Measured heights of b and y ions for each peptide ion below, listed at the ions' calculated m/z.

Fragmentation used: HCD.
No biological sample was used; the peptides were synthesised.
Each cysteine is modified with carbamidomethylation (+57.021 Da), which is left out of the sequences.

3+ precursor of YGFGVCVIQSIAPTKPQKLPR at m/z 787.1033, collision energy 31
<peaks>
175.119,8 = y1
221.092,31 = b2
272.172,21 = y2
368.160,7 = b3
369.735,5 = y6++
385.256,7 = y3
425.182,20 = b4
433.782,5 = y7++
513.351,5 = y4
524.250,7 = b5
532.832,32 = y9++
568.351,25 = y10++
624.893,8 = y11++
641.409,2 = y5
668.409,28 = y12++
684.281,3 = b6
732.438,37 = y13++
738.462,65 = y6
788.980,55 = y14++
838.515,28 = y15++
866.557,8 = y7
896.433,3 = b8
918.530,84 = y16++
967.605,8 = y8
968.064,12 = y17++
996.575,42 = y18++
1064.657,100 = y9
1070.109,6 = y19++
1098.620,14 = y20++
1135.695,57 = y10
1248.779,14 = y11
1335.811,20 = y12
1463.869,12 = y13
1576.953,6 = y14
</peaks>

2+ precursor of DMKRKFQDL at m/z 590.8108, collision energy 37
<peaks>
132.102,61 = y1
247.129,41 = y2
467.750,68 = b7++
525.263,70 = b8++
531.271,41 = b4
533.297,46 = y8++
659.366,93 = b5
806.434,100 = b6
806.452,100 = y6
934.547,73 = y7
</peaks>

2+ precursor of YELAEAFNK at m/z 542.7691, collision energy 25
<peaks>
147.113,2 = y1
261.156,5 = y2
293.113,83 = b2
340.174,1 = y6++
396.716,6 = y7++
406.197,13 = b3
408.224,5 = y3
461.237,1 = y8++
477.234,3 = b4
479.261,11 = y4
606.277,2 = b5
608.304,18 = y5
677.314,1 = b6
679.341,43 = y6
792.425,100 = y7
824.383,1 = b7
921.468,14 = y8
938.425,1 = b8
</peaks>

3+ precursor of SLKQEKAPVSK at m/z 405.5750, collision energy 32
<peaks>
147.113,36 = y1
201.123,24 = b2
215.637,51 = y4++
234.145,100 = y2
251.155,5 = y5++
315.203,5 = y6++
329.218,4 = b3
333.213,20 = y3
357.711,3 = b6++
393.229,21 = b7++
430.266,96 = y4
441.756,8 = b8++
443.753,9 = y8++
457.277,11 = b4
491.290,4 = b9++
501.303,40 = y5
507.801,62 = y9++
534.806,1 = b10++
564.343,10 = y10++
586.320,19 = b5
629.398,9 = y6
714.414,6 = b6
758.441,13 = y7
785.452,8 = b7
886.499,11 = y8
</peaks>

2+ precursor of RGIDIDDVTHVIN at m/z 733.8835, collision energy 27
<peaks>
133.061,1 = y1
246.145,3 = y2
327.214,1 = b3
345.213,2 = y3
442.241,4 = b4
442.727,1 = b8++
482.272,4 = y4
493.251,1 = b9++
555.325,1 = b5
561.781,81 = b10++
583.320,2 = y5
611.315,100 = b11++
667.857,50 = b12++
670.352,3 = b6
682.388,2 = y6
785.379,5 = b7
797.415,1 = y7
884.447,4 = b8
912.442,1 = y8
985.495,11 = b9
1025.526,1 = y9
1122.554,4 = b10
1221.622,2 = b11
</peaks>

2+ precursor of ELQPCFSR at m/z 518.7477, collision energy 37
<peaks>
175.119,8 = y1
243.134,3 = b2
262.151,8 = y2
285.129,1 = y4++
333.655,9 = y5++
371.193,1 = b3
409.219,12 = y3
569.250,17 = y4
666.303,100 = y5
794.361,9 = y6
</peaks>

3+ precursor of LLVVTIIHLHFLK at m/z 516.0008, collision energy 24
<peaks>
147.113,2 = y1
227.175,28 = b2
260.197,1 = y2
326.244,3 = b3
407.265,2 = y3
510.821,2 = y8++
526.360,1 = b5
544.324,1 = y4
561.345,15 = y9++
610.879,23 = y10++
657.408,1 = y5
660.414,100 = y11++
716.956,14 = y12++
794.467,4 = y6
907.551,3 = y7
1121.683,2 = y9
</peaks>

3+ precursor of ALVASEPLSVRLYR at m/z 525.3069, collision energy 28
<peaks>
175.119,2 = y1
185.128,33 = b2
284.197,11 = b3
304.187,1 = y4++
338.182,1 = y2
353.722,1 = y5++
355.234,2 = b4
397.238,1 = y6++
442.266,1 = b5
451.266,1 = y3
453.780,1 = y7++
502.306,19 = y8++
566.827,6 = y9++
571.309,1 = b6
610.343,55 = y10++
645.862,100 = y11++
695.396,84 = y12++
700.401,1 = b13++
751.938,1 = y13++
793.468,1 = y6
1003.605,1 = y8
</peaks>

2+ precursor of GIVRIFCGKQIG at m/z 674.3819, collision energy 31
<peaks>
171.113,3 = b2
189.123,5 = y2
317.182,6 = y3
426.282,7 = b4
445.277,3 = y4
502.298,3 = y5
516.295,4 = b9++
539.366,5 = b5
580.324,100 = b10++
636.866,27 = b11++
686.435,17 = b6
846.465,21 = b7
903.487,25 = b8
1031.582,67 = b9
1159.641,7 = b10
</peaks>

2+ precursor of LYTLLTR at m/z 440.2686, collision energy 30
<peaks>
175.119,21 = y1
277.155,17 = b2
378.202,5 = b3
389.251,16 = y3
502.335,15 = y4
603.382,100 = y5
766.446,19 = y6
</peaks>

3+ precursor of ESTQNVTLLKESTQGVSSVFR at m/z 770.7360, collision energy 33
<peaks>
175.119,24 = y1
217.082,11 = b2
322.187,9 = y2
421.256,5 = y3
440.238,3 = y8++
508.288,13 = y4
560.231,5 = b5
595.320,72 = y5
662.846,54 = y12++
694.388,20 = y6
719.388,32 = y13++
751.410,100 = y7
775.930,16 = y14++
826.454,69 = y15++
875.989,20 = y16++
879.468,41 = y8
933.010,30 = y17++
980.516,31 = y9
997.039,11 = y18++
1047.563,9 = y19++
1067.548,44 = y10
1068.545,27 = b20++
1196.591,56 = y11
1324.686,28 = y12
1437.770,13 = y13
</peaks>

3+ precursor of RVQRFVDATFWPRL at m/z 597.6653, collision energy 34
<peaks>
132.102,18 = y1
256.177,3 = b2
270.672,11 = b4++
288.203,3 = y2
344.206,4 = b5++
384.235,4 = b3
385.256,15 = y3
451.254,100 = b7++
486.772,3 = b8++
537.296,4 = b9++
571.335,12 = y4
610.830,28 = b10++
703.870,18 = b11++
704.380,14 = y11++
718.404,14 = y5
768.410,4 = y12++
817.944,7 = y13++
819.451,8 = y6
890.488,38 = y7
1005.515,8 = y8
</peaks>

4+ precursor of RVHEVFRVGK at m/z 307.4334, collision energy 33
<peaks>
147.113,32 = y1
197.121,50 = b3++
204.134,31 = y2
256.177,96 = b2
261.643,25 = b4++
303.203,9 = y3
303.690,11 = y5++
308.844,23 = b7+++
311.177,10 = b5++
353.224,6 = y6++
393.236,85 = b3
459.304,22 = y4
486.275,5 = y8++
522.278,36 = b4
606.372,100 = y5
621.347,6 = b5
705.441,16 = y6
</peaks>

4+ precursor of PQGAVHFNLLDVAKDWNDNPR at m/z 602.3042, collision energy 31
<peaks>
175.119,16 = y1
226.119,44 = b2
272.172,22 = y2
283.140,7 = b3
295.656,61 = b6++
354.177,11 = b4
369.190,25 = b7++
386.215,39 = y3
426.212,67 = b8++
453.246,30 = b5
482.754,48 = b9++
501.242,22 = y4
522.747,25 = y8++
535.951,20 = b15+++
539.296,14 = b10++
558.265,34 = y9++
590.305,39 = b6
596.809,82 = b11++
607.799,53 = y10++
615.284,39 = y5
646.343,15 = b12++
651.990,22 = y16+++
665.313,52 = y11++
674.334,10 = b18+++
681.862,9 = b13++
685.013,7 = y17+++
721.855,63 = y12++
727.699,100 = y19+++
770.386,33 = y20+++
778.397,32 = y13++
801.364,49 = y6
803.423,6 = b15++
835.418,55 = y14++
851.416,6 = b8
908.952,23 = y15++
916.391,77 = y7
977.482,12 = y16++
1044.486,18 = y8
1115.523,13 = y9
1116.545,7 = b20++
1192.611,5 = b11
1329.618,6 = y11
</peaks>